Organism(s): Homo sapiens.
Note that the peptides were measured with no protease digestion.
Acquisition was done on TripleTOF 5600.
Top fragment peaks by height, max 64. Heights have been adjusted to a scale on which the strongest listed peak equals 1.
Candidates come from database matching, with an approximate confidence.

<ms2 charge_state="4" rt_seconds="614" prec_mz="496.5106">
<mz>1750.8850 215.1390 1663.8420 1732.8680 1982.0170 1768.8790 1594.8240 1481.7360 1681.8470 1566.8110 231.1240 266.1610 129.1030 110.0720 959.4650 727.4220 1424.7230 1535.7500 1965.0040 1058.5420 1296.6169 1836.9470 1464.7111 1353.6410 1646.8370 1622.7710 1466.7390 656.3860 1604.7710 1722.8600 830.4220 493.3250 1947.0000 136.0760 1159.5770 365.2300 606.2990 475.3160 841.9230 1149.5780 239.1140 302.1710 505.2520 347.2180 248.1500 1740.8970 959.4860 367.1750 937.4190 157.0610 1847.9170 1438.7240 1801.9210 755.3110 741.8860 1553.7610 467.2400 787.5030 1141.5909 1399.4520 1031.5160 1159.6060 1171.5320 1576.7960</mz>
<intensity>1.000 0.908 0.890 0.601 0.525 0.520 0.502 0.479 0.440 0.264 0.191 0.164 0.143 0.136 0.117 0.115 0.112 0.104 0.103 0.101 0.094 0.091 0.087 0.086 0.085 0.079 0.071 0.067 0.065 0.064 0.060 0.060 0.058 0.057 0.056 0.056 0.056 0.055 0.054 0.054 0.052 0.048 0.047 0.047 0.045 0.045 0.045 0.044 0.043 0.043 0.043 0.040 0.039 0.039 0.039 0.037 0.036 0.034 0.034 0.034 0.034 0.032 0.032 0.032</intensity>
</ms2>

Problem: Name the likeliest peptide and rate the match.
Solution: KHKVYACEVTHQGLSSPV (99%)

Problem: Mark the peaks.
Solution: {"H immonium": 110.07, "Y immonium": 136.08, "y2": 215.14, "internal-TH": 239.11, "b2-H2O": 248.15, "b2": 266.16, "y3": 302.17, "internal-HKV": 365.23, "internal-THQ": 367.18, "b4-H2O": 475.32, "b4": 493.33, "b5": 656.39, "b6": 727.42, "b7": 830.42, "b8": 959.49, "b9": 1058.54, "b10-H2O": 1141.59, "b10": 1159.61, "b12": 1424.72, "b13-NH3": 1464.71, "b13": 1481.74, "a14": 1566.81, "b14-H2O": 1576.80, "b14": 1594.82, "b15-H2O": 1663.84, "b15": 1681.85, "b16-H2O": 1750.89, "b16": 1768.88, "b17-H2O": 1847.92}